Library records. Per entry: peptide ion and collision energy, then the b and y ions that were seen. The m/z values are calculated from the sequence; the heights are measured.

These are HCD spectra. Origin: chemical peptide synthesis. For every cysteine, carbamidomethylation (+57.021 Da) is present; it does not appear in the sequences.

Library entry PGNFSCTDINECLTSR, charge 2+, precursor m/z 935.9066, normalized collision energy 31
155.081 21 b2
175.119 12 y1
262.151 17 y2
269.124 100 b3
363.199 27 y3
416.193 33 b4
476.283 21 y4
503.225 17 b5
636.313 48 y5
663.255 6 b6
764.303 4 b7
765.356 27 y6
879.399 92 y7
992.483 75 y8
1106.457 4 b10
1107.510 52 y9
1208.558 67 y10
1235.500 2 b11
1368.588 67 y11
1455.620 73 y12
1602.689 15 y13

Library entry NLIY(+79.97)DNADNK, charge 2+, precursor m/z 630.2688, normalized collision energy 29
147.113 6 y1
228.134 57 b2
261.156 22 y2
341.218 25 b3
376.183 8 y3
447.220 5 y4
516.705 36 y8^2
561.263 15 y5
573.247 12 y9^2
584.248 3 b4
676.290 16 y6
919.319 100 y7
1032.403 96 y8

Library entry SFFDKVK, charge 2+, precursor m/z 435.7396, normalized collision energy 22
147.113 5 y1
235.108 28 b2
246.181 2 y2
318.689 5 y5^2
374.276 5 y3
382.176 2 b3
392.224 13 y6^2
489.303 13 y4
497.203 2 b4
625.298 1 b5
636.372 100 y5
724.366 6 b6
783.440 3 y6

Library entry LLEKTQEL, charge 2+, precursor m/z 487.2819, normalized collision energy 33
132.102 59 y1
227.175 38 b2
261.145 8 y2
356.218 6 b3
389.203 5 y3
484.313 4 b4
490.251 13 y4
585.361 6 b5
618.346 36 y5
713.419 11 b6
747.388 100 y6
842.462 23 b7
860.472 40 y7

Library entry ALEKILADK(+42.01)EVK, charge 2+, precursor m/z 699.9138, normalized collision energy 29
147.113 22 y1
185.128 29 b2
246.181 16 y2
314.171 15 b3
370.239 1 b7^2
375.224 2 y3
442.266 16 b4
543.332 26 y9^2
545.329 25 y4
555.350 38 b5
577.327 11 b10^2
607.853 25 y10^2
660.356 16 y5
664.395 10 y11^2
668.434 16 b6
731.393 48 y6
739.471 9 b7
844.477 100 y7
854.498 10 b8
957.562 71 y8
1024.604 3 b9
1085.656 23 y9
1153.646 13 b10
1214.699 13 y10
1252.715 7 b11

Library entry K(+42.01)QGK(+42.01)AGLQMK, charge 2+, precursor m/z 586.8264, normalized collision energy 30
147.113 13 y1
278.153 14 y2
299.171 44 b2
356.193 6 b3
406.212 8 y3
501.774 1 y9^2
519.296 3 y4
526.298 8 b4
576.317 20 y5
597.336 6 b5
647.354 31 y6
654.357 3 b6
767.441 4 b7
817.460 8 y7
874.482 100 y8
895.500 3 b8
1002.540 12 y9
1026.540 3 b9

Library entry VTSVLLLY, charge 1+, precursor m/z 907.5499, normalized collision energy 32
182.081 6 y1
201.123 35 b2
288.155 75 b3
295.165 42 y2
387.224 59 b4
500.308 100 b5
613.392 56 b6
726.476 4 b7

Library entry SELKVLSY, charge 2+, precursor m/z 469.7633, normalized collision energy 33
182.081 100 y1
217.082 43 b2
269.113 40 y2
330.166 7 b3
382.197 3 y3
458.261 6 b4
481.266 2 y4
557.329 19 b5
609.361 14 y5
670.413 11 b6
722.445 23 y6

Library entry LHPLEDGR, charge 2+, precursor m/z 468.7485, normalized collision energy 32
175.119 1 y1
232.140 18 y2
251.150 54 b2
343.677 5 y6^2
347.167 3 y3
412.206 5 y7^2
476.210 3 y4
589.294 3 y5
686.347 100 y6

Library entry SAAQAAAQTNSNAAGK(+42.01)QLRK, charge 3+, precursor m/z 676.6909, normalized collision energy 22
159.076 11 b2
230.114 11 b3
358.172 14 b4
429.209 19 b5
500.246 9 b6
571.283 6 b7
614.841 5 y11^2
665.365 16 y12^2
699.342 2 b8
729.395 25 y13^2
764.913 58 y14^2
800.432 100 y15^2
835.950 88 y16^2
899.980 24 y17^2
935.498 20 y18^2

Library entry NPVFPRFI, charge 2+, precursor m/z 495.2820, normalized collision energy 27
132.102 3 y1
212.103 17 b2
266.666 1 y4^2
311.171 26 b3
340.200 4 y5^2
429.735 1 b7^2
435.271 5 y3
438.261 42 y7^2
458.240 4 b4
532.324 99 y4
679.393 100 y5
778.461 40 y6
858.462 1 b7
875.514 4 y7

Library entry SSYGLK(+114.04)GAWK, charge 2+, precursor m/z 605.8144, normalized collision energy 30
147.113 20 y1
175.071 16 b2
333.192 19 y2
338.135 2 b3
352.198 2 y5^2
395.156 13 b4
404.229 5 y3
408.740 7 y6^2
437.251 9 y7^2
461.251 41 y4
508.240 4 b5
518.782 75 y8^2
562.298 12 y9^2
703.389 46 y5
750.378 5 b6
816.473 22 y6
873.494 100 y7
878.437 4 b8
1036.557 34 y8
1064.516 3 b9
1123.589 2 y9

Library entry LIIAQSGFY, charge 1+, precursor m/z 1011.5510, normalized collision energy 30
182.081 5 y1
227.175 100 b2
329.150 12 y2
340.259 64 b3
411.297 26 b4
473.203 14 y4
539.355 6 b5
601.262 9 y5
626.387 5 b6
672.299 5 y6
683.409 5 b7

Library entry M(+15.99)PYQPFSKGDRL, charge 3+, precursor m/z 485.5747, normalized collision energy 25
245.095 4 b2
288.203 2 y2
294.677 3 y5^2
338.193 3 y6^2
408.159 2 b3
411.727 3 y7^2
460.251 100 y4
524.283 8 y9^2
536.217 5 b4
588.346 3 y5
605.814 19 y10^2
633.270 1 b5
654.341 34 y11^2
675.378 8 y6
919.500 6 y8